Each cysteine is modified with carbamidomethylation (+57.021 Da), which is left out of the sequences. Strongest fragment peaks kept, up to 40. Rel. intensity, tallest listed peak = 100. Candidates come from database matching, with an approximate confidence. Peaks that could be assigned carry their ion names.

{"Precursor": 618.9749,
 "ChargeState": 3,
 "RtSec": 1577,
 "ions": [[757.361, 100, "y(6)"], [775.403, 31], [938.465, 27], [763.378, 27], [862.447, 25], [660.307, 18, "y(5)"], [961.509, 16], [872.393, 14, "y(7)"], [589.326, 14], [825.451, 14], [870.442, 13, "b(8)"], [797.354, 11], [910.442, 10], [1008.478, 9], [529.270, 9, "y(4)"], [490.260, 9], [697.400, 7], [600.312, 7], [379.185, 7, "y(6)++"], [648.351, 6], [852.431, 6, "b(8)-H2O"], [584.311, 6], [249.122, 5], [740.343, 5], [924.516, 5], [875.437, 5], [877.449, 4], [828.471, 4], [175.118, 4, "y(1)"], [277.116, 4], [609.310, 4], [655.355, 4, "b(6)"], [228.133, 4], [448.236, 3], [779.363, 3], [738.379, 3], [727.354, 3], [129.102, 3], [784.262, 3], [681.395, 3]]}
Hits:
#1 WGKPSVTNLDPMEQPR - 0.90
Modified residues: none; Molecular formula: C81H127N23O25S; Calculated mass: 1853.9094 Da; Precursor mass error: -3.5 ppm; Share of listed intensity explained: 38%; Cleavages seen: 7 of 15; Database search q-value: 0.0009

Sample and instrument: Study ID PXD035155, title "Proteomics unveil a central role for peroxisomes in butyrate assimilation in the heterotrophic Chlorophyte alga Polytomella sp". The specimen is from Polytomella sp. SAG 198.80. Digestion was done with trypsin. MS/MS acquired on Q Exactive HF.